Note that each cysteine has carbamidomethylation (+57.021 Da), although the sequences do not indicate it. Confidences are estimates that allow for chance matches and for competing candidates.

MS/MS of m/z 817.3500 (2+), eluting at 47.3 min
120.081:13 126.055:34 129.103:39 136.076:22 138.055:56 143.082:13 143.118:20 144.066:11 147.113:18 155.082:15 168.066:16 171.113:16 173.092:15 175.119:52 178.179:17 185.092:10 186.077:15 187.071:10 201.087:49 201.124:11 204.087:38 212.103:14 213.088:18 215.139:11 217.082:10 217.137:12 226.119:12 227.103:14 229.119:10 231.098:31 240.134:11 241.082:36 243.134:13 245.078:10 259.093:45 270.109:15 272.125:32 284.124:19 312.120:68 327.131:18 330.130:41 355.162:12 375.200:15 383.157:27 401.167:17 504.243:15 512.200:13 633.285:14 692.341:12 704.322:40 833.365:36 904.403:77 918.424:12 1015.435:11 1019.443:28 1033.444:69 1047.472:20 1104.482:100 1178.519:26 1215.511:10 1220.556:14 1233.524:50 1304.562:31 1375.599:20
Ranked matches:
#1 EEAAEAEAEAEEAER, 99%
Modified residues: none | Chemical formula: C64H100N18O32 | Calculated mass: 1632.6751 Da | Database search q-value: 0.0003 | Peptide ends: one end was not made by the enzyme
Matched peaks:
143.082 int AA
173.092 int EA-CO
175.119 y1
201.087 int EA
231.098 a2
241.082 b2-H2O
259.093 b2
272.125 int EAA
312.120 b3-H2O
330.130 b3
375.200 y3
383.157 b4-H2O
401.167 b4
504.243 y4
512.200 b5-H2O
633.285 y5
704.322 y6
833.365 y7
904.403 y8
1015.435 y9-H2O
1033.444 y9
1104.482 y10
1215.511 y11-H2O
1233.524 y11
1304.562 y12
1375.599 y13

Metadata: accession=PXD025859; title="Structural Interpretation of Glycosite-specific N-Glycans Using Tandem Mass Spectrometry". Recorded for this sample: organism: Mus musculus; material: brain; treatment: sialidase. Proteins were digested with trypsin. MS2 spectra: HCD, acquired on Orbitrap Fusion Lumos.